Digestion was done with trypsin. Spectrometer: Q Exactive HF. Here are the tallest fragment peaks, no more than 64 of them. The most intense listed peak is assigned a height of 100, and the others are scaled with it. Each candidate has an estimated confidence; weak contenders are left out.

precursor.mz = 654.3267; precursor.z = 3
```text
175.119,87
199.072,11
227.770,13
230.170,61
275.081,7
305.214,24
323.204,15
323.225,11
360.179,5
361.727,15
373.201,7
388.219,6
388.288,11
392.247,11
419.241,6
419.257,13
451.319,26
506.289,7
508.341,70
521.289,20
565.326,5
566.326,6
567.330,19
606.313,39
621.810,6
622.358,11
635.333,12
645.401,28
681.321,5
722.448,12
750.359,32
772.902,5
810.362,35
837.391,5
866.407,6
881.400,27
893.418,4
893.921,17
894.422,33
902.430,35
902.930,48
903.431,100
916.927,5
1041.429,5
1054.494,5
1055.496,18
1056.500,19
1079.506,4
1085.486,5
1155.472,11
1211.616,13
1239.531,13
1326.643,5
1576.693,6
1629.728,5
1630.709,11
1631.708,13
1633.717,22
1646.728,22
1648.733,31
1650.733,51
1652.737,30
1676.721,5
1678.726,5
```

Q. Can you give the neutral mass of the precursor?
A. 1959.958 Da, which is the difference m/z − 1.00728 multiplied by 3.

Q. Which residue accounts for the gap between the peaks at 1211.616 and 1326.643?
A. A residue mass of 115.027, that of aspartate (D), matches the observed gap of 115.027.

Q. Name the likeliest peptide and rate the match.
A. [+304.2071]-NSEDSSAEDK[+304.2071]DR
Reliability: firm, 99%
Also possible: none close

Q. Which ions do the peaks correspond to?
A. {"y1": 175.119, "cleaved tag": 305.214, "y3^2": 361.727, "y4^2": 419.241, "b1": 419.257, "b2": 506.289, "y8^2": 606.313, "b3": 635.333, "y3": 722.448, "b4": 750.359, "b5": 837.391, "y8": 1211.616, "b9": 1239.531, "y9": 1326.643}
Looks chimeric with: [+304.2071]-SEC[+57.0215]EAC[+57.0215]NC[+57.0215]HGK[+304.2071], charge 3, m/z 653.97; its peaks: y1 451.319, y2 508.341, b2 521.289, y3 645.401, b3 681.321, b4 810.362, b5 881.400, b6 1041.429, y6 1079.506, b7 1155.472